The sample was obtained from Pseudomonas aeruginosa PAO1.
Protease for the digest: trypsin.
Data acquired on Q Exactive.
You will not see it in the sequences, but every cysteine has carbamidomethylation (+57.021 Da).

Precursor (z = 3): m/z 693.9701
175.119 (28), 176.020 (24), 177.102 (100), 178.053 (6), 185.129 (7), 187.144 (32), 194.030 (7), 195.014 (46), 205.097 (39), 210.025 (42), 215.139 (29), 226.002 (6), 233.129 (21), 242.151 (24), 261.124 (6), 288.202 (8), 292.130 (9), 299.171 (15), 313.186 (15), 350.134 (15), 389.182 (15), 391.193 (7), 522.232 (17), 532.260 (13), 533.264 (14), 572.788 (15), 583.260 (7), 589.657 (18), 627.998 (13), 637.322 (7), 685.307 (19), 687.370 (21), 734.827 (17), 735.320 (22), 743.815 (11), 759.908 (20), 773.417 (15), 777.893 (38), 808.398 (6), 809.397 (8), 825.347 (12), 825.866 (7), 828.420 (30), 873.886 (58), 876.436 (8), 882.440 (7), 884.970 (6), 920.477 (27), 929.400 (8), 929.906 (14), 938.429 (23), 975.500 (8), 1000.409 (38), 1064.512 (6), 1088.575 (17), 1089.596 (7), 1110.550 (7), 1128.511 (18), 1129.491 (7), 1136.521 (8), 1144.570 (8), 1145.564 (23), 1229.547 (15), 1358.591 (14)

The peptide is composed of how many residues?
Residues: 17.

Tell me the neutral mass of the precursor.
2078.888 Da, calculated as (m/z − 1.00728) × 3.

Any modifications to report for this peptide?
Nope.

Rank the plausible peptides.
1) GFEPYQETKGEEYMSER | 99%

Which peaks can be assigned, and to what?
175.12 → y1+
177.10 → a2+
205.10 → b2+
389.18 → internal PYQ
391.19 → y3+
522.23 → y4+
685.31 → y5+
734.83 → y12-H2O++
735.32 → y12-NH3++
743.82 → y12++
825.35 → y13++
873.89 → y14++
929.40 → y15-H2O++
929.91 → y15-NH3++
1000.41 → y8+
1128.51 → y9+
1229.55 → y10+
1358.59 → y11+